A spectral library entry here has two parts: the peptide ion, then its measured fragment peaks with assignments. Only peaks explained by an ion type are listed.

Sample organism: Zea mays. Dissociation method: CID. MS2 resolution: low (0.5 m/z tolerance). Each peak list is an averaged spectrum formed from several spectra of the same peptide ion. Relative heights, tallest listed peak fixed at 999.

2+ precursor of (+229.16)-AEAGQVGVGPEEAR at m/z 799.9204
246.3 155 y2
301.3 260 b1
375.3 136 y3
402.3 184 a2
430.3 514 b2
501.3 181 b3
558.3 196 b4
658.3 837 y6
686.4 999 b5
687.4 280 b5 isotope
757.5 248 y7 or a6
814.5 270 y8
842.5 488 b7
913.5 422 y9
941.5 656 b8
942.6 165 b8 isotope
998.5 315 b9
1098.6 359 y11
1099.7 184 y11 isotope
1169.6 451 y12
1170.6 206 y12 isotope
1298.6 338 y13
1353.7 351 b12
1354.7 129 b12 isotope
1424.7 156 b13
Certainty: firm

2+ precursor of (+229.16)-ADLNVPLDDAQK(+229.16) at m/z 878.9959
301.3 57 b1
376.3 146 y1
416.2 513 b2
417.4 64 b2 isotope
529.4 140 b3
575.5 728 y3
576.6 72 y3 isotope
643.4 923 b4
644.5 168 b4 isotope
690.4 463 y4
691.5 60 y4 isotope
714.5 233 a5
742.5 726 b5
743.6 160 b5 isotope
805.5 48 y5
952.5 45 b7
997.7 44 y7-H2O
1015.7 999 y7
1016.7 293 y7 isotope
1067.6 345 b8
1068.7 135 b8 isotope
1114.7 109 y8
1182.6 319 b9
1183.5 130 b9 isotope
1228.7 97 y9
1341.6 189 y10
1342.8 98 y10 isotope
1456.8 48 y11
Certainty: firm

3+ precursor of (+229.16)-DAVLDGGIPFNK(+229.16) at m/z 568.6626
367.8 999 y4^2
376.4 38 y1
429.3 98 b7^2
485.7 399 b8^2
490.5 116 y2
515.3 15 b3
628.4 20 b4
637.4 62 y3
717.4 27 y4-NH3
734.5 630 y4
735.5 18 y4 isotope
800.5 19 b6
857.5 347 b7
858.4 13 b7 isotope
970.5 800 b8
971.6 30 b8 isotope
Certainty: firm

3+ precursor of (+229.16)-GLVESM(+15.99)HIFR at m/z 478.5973
175.2 95 y1
286.9 594 y4^2
322.2 431 y2
400.3 326 b2
403.7 217 y6^2
435.4 712 y3
436.4 178 y3 isotope
499.4 465 b3
557.2 179 b8^2
572.4 734 y4
573.4 188 y4 isotope
628.5 999 b4
629.4 288 b4 isotope
697.5 131 b5-H2O
715.4 191 b5
862.5 112 b6
Certainty: firm

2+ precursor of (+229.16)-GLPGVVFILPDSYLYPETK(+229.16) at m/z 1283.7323
400.2 168 b2
625.3 207 a5
653.3 580 b5
703.5 346 y4
752.4 430 b6
753.5 153 b6 isotope
866.6 276 y5
899.4 491 b7
979.5 198 y6
984.7 244 a8
1012.5 869 b8
1013.7 236 b8 isotope
1125.4 999 b9 or y7-NH3
1229.5 369 y8
1230.7 282 y8 isotope
1337.9 396 b11
1338.8 154 b11 isotope
1814.9 739 y13
1816.0 133 y13 isotope
1863.7 502 b15
1913.9 492 y14
Certainty: firm

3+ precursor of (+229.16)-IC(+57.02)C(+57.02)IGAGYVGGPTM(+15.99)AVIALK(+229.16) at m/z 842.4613
376.3 404 y1
489.5 279 y2
560.6 182 y3
562.8 61 b8^2
595.0 76 y9^2
623.4 104 y10^2
652.1 111 y11^2
669.3 61 b11^2
673.5 256 y4
701.6 95 y12^2
772.7 45 y5
776.5 89 b4
811.4 38 y14^2
877.3 200 b15^2
904.2 93 b6
918.1 96 b16-H2O^2
927.0 490 b16^2
961.6 144 b7
974.8 57 b17-H2O^2
983.5 465 b17^2
1019.1 999 b18^2
1075.4 890 b19^2
1124.6 153 b8
1188.6 74 y9
1223.5 478 b9
1224.6 67 b9 isotope
1245.7 41 y10
1280.6 150 b10
1281.7 36 b10 isotope
1302.7 102 y11
1337.6 169 b11
1338.7 58 b11 isotope
Certainty: firm